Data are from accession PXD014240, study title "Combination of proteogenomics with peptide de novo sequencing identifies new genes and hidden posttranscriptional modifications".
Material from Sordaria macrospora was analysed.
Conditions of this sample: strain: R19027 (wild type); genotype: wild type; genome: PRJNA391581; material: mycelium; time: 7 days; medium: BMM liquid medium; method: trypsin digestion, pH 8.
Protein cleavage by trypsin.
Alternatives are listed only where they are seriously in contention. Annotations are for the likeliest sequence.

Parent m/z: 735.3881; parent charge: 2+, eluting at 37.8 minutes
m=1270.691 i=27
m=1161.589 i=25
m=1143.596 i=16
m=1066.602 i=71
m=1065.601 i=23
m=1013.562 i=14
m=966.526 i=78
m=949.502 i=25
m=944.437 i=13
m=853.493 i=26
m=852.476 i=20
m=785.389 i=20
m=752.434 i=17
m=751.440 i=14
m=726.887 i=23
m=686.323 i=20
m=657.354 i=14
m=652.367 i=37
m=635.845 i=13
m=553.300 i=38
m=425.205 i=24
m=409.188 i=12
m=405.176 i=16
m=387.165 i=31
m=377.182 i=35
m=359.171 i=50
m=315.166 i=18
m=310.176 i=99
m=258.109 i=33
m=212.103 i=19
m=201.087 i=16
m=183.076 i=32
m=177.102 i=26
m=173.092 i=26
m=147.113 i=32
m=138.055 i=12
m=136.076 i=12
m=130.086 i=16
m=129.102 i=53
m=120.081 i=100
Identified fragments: 147.113 is y1 | 310.176 is y2 | 425.205 is y3 | 553.300 is y4 | 652.367 is y5 | 751.440 is y6 | 852.476 is y7 | 966.526 is y8 | 1065.601 is y9 | 201.087 is b2 | 258.109 is b3 | 405.176 is b4 | 129.102 is y1-H2O | 130.086 is y1-NH3 | 949.502 is y8-NH3 | 183.076 is b2-H2O | 387.165 is b4-H2O | 173.092 is a2 | 377.182 is a4 | 315.166 is internal VNT | 120.081 is imm(F) | 136.076 is imm(Y)
ID: EAGFVNTVVKDYK
How sure: almost certain, 99%
PTMs: none | Elemental formula: C67H104N16O21 | Calculated monoisotopic mass: 1468.7562 Da | Mass error: +3.7 ppm | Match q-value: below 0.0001 | Source protein: S-adenosyl-L-methionine-dependent methyltransferase (SMACR_09840, A0A8S8Z961) | Position in protein: 251-263 | Measured neutral mass: 1468.762 Da